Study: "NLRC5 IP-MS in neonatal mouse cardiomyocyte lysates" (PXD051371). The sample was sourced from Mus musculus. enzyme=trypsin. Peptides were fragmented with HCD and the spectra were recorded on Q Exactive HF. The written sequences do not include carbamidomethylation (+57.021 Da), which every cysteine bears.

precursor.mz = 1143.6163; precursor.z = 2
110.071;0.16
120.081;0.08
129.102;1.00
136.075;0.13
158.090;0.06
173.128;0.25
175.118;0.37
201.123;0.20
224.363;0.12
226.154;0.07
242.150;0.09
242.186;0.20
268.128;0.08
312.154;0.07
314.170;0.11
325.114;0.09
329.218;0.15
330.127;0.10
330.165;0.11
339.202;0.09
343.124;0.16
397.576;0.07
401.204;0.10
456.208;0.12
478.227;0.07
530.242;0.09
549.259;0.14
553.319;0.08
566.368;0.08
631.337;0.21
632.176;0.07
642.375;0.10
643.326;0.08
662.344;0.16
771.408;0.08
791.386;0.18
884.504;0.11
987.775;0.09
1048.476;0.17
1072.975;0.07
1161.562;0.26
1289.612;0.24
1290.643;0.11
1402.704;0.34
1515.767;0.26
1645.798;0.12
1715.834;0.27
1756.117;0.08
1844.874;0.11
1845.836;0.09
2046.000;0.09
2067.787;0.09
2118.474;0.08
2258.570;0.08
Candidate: LKSLEAEILQLQEELASSER, 99%
Modifications: none | Bonds covered: 13 of 19 | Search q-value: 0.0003 | Protein match: Myosin-10 (Myh10, Q61879) | Residues: 1682-1701 | Measured neutral mass: 2285.218 Da | Residues the ladder does not order: L1-K2, L4-A6, Q12-E13, S17-E19
Peaks accounted for: 158.090 -> y1-NH3, 175.118 -> y1, 242.186 -> b2, 312.154 -> int SLE-H2O, 314.170 -> int LEA, 329.218 -> b3, 330.127 -> int EAE, 330.165 -> int SLE, 401.204 -> int SLEA, 478.227 -> y4, 549.259 -> y5, 642.375 -> b6, 662.344 -> y6, 771.408 -> b7, 791.386 -> y7, 884.504 -> b8, 1048.476 -> y9, 1161.562 -> y10, 1289.612 -> y11, 1402.704 -> y12, 1515.767 -> y13